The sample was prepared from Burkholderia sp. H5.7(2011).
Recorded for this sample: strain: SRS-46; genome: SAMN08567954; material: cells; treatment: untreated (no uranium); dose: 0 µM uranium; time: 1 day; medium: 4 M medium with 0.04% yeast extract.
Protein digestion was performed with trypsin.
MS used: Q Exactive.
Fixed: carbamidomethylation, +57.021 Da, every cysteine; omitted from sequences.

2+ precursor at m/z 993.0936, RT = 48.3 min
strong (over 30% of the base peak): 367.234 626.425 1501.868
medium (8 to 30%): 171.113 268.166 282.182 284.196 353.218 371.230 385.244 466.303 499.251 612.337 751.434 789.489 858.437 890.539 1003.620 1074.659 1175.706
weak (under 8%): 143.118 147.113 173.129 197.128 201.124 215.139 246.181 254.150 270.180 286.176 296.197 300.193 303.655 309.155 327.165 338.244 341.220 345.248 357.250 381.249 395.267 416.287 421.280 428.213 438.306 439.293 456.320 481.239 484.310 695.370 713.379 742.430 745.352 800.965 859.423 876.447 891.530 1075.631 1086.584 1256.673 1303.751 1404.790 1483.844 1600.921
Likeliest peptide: VALTVPTQTAITYPIAVVK (high)
Mods: none
Chemical formula: C93H157N21O26
Monoisotopic mass: 1984.1609 Da
Mass error: +5.9 ppm
Intensity explained: 79%
Bonds covered: 16 of 18
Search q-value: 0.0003
Precursor neutral mass: 1984.173 Da
Order not shown by the fragments: V1-A2, P14-I15
Labelled peaks: {"y1": 147.113, "y2": 246.181, "y3": 345.248, "y4": 416.287, "y6": 626.425, "y7": 789.489, "y8": 890.539, "y9": 1003.620, "y10": 1074.659, "y11": 1175.706, "y12": 1303.751, "y13": 1404.790, "y14": 1501.868, "y14++": 751.434, "y15": 1600.921, "y15++": 800.965, "b2": 171.113, "b3": 284.196, "b4": 385.244, "b5": 484.310, "y14-H2O": 1483.844, "y14-H2O++": 742.430, "b4-H2O": 367.234, "b5-H2O": 466.303, "a2": 143.118, "a4": 357.250, "a5": 456.320, "internal-TV-CO": 173.129, "internal-VP": 197.128, "internal-TV": 201.124, "internal-LT": 215.139, "internal-ALT-H2O": 268.166, "internal-AVV": 270.180, "internal-PIA": 282.182, "internal-ALT": 286.176, "internal-PTQ-H2O": 309.155, "internal-PTQ": 327.165, "internal-PIAV": 381.249, "internal-PTQT": 428.213, "internal-PTQTA": 499.251, "internal-PTQTAI": 612.337}